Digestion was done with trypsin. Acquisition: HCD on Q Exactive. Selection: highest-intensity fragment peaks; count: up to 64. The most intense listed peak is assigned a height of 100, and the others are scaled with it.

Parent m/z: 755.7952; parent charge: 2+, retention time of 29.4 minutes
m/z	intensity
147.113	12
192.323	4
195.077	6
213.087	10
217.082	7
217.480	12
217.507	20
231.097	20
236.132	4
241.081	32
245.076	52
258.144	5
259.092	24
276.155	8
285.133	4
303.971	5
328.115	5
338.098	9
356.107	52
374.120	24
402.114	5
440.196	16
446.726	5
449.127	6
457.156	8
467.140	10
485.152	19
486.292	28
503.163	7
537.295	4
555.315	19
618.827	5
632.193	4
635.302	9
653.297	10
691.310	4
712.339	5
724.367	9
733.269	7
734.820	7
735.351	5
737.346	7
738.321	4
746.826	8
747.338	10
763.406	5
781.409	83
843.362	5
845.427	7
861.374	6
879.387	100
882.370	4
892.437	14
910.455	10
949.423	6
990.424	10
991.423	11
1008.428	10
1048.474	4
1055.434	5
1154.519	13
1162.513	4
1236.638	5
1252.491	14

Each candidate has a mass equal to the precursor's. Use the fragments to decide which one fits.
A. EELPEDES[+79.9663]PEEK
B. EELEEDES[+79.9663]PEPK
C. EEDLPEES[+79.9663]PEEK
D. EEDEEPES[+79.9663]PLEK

D = EEDEEPES[+79.9663]PLEK.

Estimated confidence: 99%
Peak annotations: 879.387 y7, 781.409 y7-H3PO4, 245.076 ED internal, 356.107 b3-H2O, 241.081 b2-H2O, 486.292 y4, 374.120 b3, 259.092 b2, 231.097 a2, 555.315 y5-H3PO4, 485.152 b4-H2O, 440.196 y7 2+, 1252.491 y10, 1154.519 y10-H3PO4, 147.113 y1, 991.423 y8-H2O iso1, 653.297 y5, 910.455 y8-H3PO4, 990.424 y8-H2O, 1008.428 y8, 276.155 y2, 503.163 b4, 217.082 ED-CO internal, 861.374 y7-H2O, 258.144 y2-H2O